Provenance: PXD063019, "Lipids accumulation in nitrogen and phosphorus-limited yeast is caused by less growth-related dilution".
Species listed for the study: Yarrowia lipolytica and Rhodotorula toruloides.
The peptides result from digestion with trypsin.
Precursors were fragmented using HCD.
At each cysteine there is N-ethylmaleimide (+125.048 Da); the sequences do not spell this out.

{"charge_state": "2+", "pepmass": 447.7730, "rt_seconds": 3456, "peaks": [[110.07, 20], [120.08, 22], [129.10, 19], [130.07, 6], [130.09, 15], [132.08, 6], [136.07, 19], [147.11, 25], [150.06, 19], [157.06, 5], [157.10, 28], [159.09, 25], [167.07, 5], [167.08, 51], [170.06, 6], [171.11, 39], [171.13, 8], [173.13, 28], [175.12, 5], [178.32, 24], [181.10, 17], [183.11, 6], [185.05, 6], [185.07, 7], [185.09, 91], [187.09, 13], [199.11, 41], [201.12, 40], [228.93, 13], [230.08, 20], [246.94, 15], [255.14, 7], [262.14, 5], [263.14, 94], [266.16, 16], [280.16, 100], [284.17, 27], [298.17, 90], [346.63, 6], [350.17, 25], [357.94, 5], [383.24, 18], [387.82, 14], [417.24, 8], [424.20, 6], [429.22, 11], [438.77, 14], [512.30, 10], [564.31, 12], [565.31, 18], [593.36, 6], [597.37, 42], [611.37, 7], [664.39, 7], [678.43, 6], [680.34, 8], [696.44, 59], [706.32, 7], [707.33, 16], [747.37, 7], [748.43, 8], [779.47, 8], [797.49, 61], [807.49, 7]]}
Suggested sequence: PTVTIVHK
Certainty: very high
Chemical formula: C41H71N11O11
Theoretical neutral mass: 893.5335 Da
Error: -2.2 ppm
Backbone bonds with an ion: 6 of 7
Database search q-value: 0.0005
Observed mass: 893.531 Da
Residues whose order the peaks leave open: T4-I5
Annotation: 110.07 imm(H); 129.10 y1-H2O; 130.09 y1-NH3; 147.11 y1; 171.11 a2; 173.13 int TV-CO; 181.10 b2-H2O; 183.11 int TV-H2O; 199.11 b2; 201.12 int TV; 266.16 y2-H2O; 280.16 b3-H2O; 284.17 y2; 298.17 b3; 383.24 y3; 438.77 parent-H2O++; 512.30 b5; 593.36 b6-H2O; 597.37 y5; 611.37 b6; 678.43 y6-H2O; 696.44 y6; 748.43 b7; 779.47 y7-H2O; 797.49 y7